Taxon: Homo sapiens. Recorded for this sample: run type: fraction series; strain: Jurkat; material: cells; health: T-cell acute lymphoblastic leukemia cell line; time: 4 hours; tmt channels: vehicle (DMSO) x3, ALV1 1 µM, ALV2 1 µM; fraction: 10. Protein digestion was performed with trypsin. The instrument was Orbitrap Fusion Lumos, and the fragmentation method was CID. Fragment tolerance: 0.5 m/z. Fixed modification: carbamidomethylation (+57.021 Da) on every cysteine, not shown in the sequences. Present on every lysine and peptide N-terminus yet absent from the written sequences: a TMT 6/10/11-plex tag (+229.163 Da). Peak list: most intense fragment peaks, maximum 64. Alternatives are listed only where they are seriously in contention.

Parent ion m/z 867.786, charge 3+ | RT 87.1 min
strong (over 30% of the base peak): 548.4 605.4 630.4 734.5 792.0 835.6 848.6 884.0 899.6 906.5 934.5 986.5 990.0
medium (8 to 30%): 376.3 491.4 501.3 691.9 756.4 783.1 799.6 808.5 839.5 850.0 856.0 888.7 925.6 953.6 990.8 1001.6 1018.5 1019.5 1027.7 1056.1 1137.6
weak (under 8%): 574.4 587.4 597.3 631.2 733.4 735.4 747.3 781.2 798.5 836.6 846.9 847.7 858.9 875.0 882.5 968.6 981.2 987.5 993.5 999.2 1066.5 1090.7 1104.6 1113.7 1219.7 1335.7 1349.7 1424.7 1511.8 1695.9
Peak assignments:
  376.3 y1
  491.4 y2
  501.3 b3
  548.4 y3
  587.4 y4-18
  605.4 y4
  630.4 b4
  631.2 b4 13C
  691.9 b13(2+)
  734.5 y5
  735.4 y5 13C
  756.4 b14(2+)
  783.1 b15-18(2+)
  792.0 b15(2+)
  798.5 b6
  799.6 y15-18(2+)
  808.5 y15(2+)
  835.6 y6
  836.6 y6 13C
  839.5 b16-18(2+)
  848.6 b16(2+)
  875.0 b17-18(2+)
  884.0 b17(2+)
  899.6 b7
  906.5 y7
  925.6 b18-18(2+)
  934.5 b18(2+)
  968.6 b8-18
  986.5 b8 or y19(2+)
  990.0 b19-18(2+)
  999.2 b19(2+)
  1001.6 y8-18
  1018.5 b20-18(2+)
  1019.5 y8
  1027.7 b20(2+)
  1056.1 b21(2+)
  1090.7 y9
  1104.6 b22-18(2+)
  1113.7 b22(2+)
  1219.7 y10
  1511.8 b14
  1695.9 b16
Potential peptides:
1. SLAEPATSPGGNAEALATEGGDK [confident]
Modifications: only the fixed ones; Chemical formula: C104[13C]8H183N27[15N]2O41; From protein: Zinc finger and BTB domain-containing protein 17 (ZBTB17, Q13105); Location: 113-135; Order taken from the database: S1-A3, P5-A6, P9-A13